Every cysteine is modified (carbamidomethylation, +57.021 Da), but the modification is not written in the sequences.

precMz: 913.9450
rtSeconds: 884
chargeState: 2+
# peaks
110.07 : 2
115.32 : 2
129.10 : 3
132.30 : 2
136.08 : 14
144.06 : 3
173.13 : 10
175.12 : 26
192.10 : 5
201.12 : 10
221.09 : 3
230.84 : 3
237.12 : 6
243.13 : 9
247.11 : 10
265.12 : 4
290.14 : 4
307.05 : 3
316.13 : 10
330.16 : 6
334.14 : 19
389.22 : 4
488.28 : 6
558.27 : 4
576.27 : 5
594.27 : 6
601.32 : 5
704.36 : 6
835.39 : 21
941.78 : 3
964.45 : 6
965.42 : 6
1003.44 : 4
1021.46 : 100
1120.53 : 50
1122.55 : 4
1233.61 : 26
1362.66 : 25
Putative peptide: YTSIELVGEMSEVVDR
How sure: 99%
PTMs: none
Calculated mass: 1825.8768 Da
Bond coverage: 12 of 15
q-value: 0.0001
Order not shown by the fragments: Y1-T2, S3-I4, S11-E12
Peak identities: 136.08 -> immonium Y | 173.13 -> internal-SI-CO | 175.12 -> y1 | 201.12 -> internal-SI | 237.12 -> a2 | 243.13 -> internal-IE | 247.11 -> b2-H2O | 265.12 -> b2 | 290.14 -> y2 | 330.16 -> internal-SIE | 334.14 -> b3-H2O | 389.22 -> y3 | 488.28 -> y4 | 576.27 -> b5-H2O | 594.27 -> b5 | 704.36 -> y6 | 835.39 -> y7 | 964.45 -> y8 | 1003.44 -> y9-H2O | 1021.46 -> y9 | 1120.53 -> y10 | 1233.61 -> y11 | 1362.66 -> y12

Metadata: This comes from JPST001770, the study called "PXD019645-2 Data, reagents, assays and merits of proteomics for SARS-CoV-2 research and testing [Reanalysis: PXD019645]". The proteins underwent trypsin digestion. Data acquired on Orbitrap Fusion Lumos.